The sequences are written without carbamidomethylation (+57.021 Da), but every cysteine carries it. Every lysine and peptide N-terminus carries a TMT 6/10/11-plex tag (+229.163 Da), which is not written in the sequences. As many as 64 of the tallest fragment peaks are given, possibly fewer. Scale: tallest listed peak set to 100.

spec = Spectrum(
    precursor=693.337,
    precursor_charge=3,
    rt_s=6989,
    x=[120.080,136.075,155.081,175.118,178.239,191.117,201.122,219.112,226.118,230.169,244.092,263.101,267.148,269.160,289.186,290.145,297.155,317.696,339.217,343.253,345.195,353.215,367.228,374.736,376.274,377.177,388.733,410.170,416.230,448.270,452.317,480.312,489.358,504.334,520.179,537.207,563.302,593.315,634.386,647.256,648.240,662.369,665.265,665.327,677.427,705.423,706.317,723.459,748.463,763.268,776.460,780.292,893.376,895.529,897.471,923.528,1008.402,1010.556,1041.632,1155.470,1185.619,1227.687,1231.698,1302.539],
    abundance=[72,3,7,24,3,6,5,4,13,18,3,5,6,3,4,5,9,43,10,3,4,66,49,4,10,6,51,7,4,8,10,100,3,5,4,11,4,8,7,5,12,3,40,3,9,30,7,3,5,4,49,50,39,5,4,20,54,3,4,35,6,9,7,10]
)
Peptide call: HIPGAAFFDIDQCSDR
Assignment confidence: 0.99
Mods: only the fixed ones
Theoretical neutral mass: 2076.9890 Da
Share of listed intensity explained: 88%
Cleavages seen: 15 of 15
Observed mass: 2076.989 Da
Order not shown by the fragments: none
Matched peaks: 175.118 y(1), 290.145 y(2), 377.177 y(3), 537.207 y(4), 665.265 y(5), 780.292 y(6), 893.376 y(7), 1008.402 y(8), 1155.470 y(9), 1302.539 y(10), 367.228 b(1), 480.312 b(2), 289.186 b(3)++, 634.386 b(4), 317.696 b(4)++, 705.423 b(5), 353.215 b(5)++, 776.460 b(6), 388.733 b(6)++, 923.528 b(7), 1185.619 b(9), 593.315 b(9)++, 520.179 y(4)-NH3, 647.256 y(5)-H2O, 648.240 y(5)-NH3, 763.268 y(6)-NH3, 452.317 a(2), 677.427 a(5), 748.463 a(6), 895.529 a(7), 155.081 int. PG, 191.117 int. AF-CO, 219.112 int. AF, 226.118 int. PGA, 244.092 int. DQ, 263.101 int. FD, 297.155 int. PGAA, 410.170 int. FFD, 120.080 immonium F, 230.169 whole tag

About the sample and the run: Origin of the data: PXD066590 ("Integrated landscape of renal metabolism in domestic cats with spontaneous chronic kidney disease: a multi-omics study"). Organism: Felis catus. Sample conditions: material: kidney cortex. Proteolysis: trypsin. Recorded on Orbitrap Fusion Lumos.